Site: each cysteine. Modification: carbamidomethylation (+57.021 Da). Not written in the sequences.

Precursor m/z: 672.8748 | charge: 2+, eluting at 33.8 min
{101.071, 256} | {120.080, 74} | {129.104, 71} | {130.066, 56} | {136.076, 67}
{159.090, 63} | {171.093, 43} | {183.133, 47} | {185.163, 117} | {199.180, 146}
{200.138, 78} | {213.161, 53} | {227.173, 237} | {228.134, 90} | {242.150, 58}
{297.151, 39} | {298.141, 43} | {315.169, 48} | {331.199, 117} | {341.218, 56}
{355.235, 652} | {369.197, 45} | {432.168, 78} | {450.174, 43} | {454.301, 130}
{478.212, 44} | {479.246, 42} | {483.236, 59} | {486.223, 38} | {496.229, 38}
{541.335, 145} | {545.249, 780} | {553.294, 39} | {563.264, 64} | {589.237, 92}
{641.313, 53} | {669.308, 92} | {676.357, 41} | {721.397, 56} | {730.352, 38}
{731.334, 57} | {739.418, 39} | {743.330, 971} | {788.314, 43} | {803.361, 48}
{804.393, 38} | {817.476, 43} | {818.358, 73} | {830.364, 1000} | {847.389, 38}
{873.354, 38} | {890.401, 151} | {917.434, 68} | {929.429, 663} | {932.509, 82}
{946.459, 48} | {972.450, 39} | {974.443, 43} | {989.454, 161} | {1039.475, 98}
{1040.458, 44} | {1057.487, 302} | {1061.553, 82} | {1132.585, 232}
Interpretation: LVAEDYLPLPSK (0.90)
Mass error: +1.0 ppm
Share of listed intensity explained: 12%
Bonds covered: 6 of 11
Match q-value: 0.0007
Source protein: UTP--glucose-1-phosphate uridylyltransferase (E5676_scaffold451G001650, A0A5D3BPF1)
Species: Cucumis melo
Precursor neutral mass: 1343.735 Da
Fragment assignments: 331.20: y3, 541.34: y5, 817.48: y7, 932.51: y8, 1061.55: y9, 1132.59: y10, 213.16: b2, 129.10: y1-H2O, 185.16: a2, 136.08: imm(Y)

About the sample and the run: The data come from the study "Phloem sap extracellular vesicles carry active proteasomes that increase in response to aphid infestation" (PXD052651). Species: Cucumis melo var. momordica. Conditions of this sample: material: phloem sap extracellular vesicles. The proteins had been digested by trypsin. Acquisition instrument: TripleTOF 5600.